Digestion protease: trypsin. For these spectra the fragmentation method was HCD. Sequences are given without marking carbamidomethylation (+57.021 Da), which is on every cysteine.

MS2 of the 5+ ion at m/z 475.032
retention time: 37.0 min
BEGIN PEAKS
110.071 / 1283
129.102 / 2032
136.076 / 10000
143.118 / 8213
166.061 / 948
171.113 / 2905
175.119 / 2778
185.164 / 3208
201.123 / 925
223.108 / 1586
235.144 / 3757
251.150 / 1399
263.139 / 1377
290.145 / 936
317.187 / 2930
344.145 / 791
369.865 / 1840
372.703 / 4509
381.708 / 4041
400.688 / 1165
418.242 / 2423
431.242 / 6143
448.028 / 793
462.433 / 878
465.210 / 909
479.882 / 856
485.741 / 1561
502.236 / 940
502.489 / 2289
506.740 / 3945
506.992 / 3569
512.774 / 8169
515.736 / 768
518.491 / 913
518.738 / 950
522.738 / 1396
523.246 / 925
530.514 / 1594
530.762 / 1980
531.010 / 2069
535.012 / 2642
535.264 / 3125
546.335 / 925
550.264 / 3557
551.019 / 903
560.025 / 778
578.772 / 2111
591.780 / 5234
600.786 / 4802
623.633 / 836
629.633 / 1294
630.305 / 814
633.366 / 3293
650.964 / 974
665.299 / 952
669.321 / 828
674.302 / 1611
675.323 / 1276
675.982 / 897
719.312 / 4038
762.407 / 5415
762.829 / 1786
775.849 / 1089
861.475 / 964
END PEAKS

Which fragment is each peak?
175.12 y1 +R; 290.15 y2 +D; 418.24 y3 +K; 546.34 y4 +K; 633.37 y5 +S; 317.19 y5++; 762.41 y6 +E; 381.71 y6++; 861.48 y7 +V; 431.24 y7++; 512.77 y8++ +Y; 650.96 y15+++; 171.11 b2 +AV; 485.74 b8++; 550.26 b9++ +E; 600.79 b10++ +T; 674.30 b11++ +M(+15.99); 372.70 y6-H2O++; 591.78 b10-H2O++; 665.30 b11-H2O++; 143.12 a2; 235.14 internal YV-CO; 251.15 internal IH; 263.14 internal YV; 110.07 imm. H; 136.08 imm. Y

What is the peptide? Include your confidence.
AVIHYRDDETM(+15.99)YVESKKDR 99%

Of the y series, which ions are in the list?
y1, y2, y3, y4, y5, y6, y7, y8 and y15.

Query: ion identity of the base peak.
Ion imm. Y is the peak at m/z 136.076: the immonium ion of tyrosine.